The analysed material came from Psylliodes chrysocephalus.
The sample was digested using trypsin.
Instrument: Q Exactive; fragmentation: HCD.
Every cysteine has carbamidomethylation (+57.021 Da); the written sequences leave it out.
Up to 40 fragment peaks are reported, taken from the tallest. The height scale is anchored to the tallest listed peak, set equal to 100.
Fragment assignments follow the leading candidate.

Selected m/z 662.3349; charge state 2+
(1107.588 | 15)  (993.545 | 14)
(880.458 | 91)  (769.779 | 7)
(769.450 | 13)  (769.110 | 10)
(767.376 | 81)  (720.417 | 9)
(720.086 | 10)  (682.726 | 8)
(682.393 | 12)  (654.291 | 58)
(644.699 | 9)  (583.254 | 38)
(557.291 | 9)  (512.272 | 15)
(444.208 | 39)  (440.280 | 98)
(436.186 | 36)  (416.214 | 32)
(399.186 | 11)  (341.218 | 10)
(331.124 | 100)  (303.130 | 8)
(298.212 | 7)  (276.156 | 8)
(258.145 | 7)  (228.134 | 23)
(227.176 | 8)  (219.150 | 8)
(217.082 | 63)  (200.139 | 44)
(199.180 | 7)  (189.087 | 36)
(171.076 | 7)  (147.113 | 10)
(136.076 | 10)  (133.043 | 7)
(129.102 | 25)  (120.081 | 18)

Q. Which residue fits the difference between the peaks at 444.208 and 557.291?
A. It works out to 113.083, which fits leucine or isoleucine (L/I) (residue mass 113.084).

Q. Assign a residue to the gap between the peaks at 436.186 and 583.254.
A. With a residue mass of 147.068, phenylalanine (F) matches the gap of 147.068.

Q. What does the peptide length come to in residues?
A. Peptide length = 11 residues.

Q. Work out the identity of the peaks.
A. y1 +K at 147.113 | y2 +E at 276.156 | y3 +C at 436.186 | y4 +F at 583.254 | y5 +A at 654.291 | y6 +L at 767.376 | y7 +I at 880.458 | y8 +I at 993.545 | y9 +N at 1107.588 | b2 +SE at 217.082 | b3 +N at 331.124 | b4 +I at 444.208 | b5 +I at 557.291 | y1-H2O at 129.102 | y2-H2O at 258.145 | a2 at 189.087 | a3 at 303.130 | a4 at 416.214 | int II-CO at 199.180 | int NI-CO at 200.139 | int II at 227.176 | int NI at 228.134 | int ILA at 298.212 | int NII at 341.218 | F immonium at 120.081 | C(cam) immonium at 133.043

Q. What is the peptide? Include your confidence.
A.
1. SENIILAFCEK (prob. 99%)

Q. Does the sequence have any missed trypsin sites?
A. No missed sites.